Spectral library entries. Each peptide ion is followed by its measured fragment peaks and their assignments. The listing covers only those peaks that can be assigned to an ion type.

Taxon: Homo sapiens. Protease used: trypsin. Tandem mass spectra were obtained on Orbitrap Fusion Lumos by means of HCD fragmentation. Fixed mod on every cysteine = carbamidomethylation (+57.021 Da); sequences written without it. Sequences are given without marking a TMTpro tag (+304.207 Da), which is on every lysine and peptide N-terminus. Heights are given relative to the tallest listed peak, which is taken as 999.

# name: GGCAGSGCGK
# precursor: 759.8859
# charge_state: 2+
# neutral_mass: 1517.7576
# mz	Relative intensity	assignment
305.214	402	cleaved tag
362.235	385	b1
419.256	321	b2
451.319	323	y1
508.341	621	y2
579.287	567	b3
622.328	236	a4
650.324	609	b4
668.371	268	y3
707.346	461	b5
725.392	876	y4
750.879	241	precursor-H2O 2+
766.381	264	a6
794.377	727	b6
812.424	407	y5
851.398	278	b7
869.444	999	y6
940.482	522	y7
983.435	241	a8
1011.427	513	b8
1068.449	278	b9
1157.534	515	y9
$$$$
Estimated probability: 99%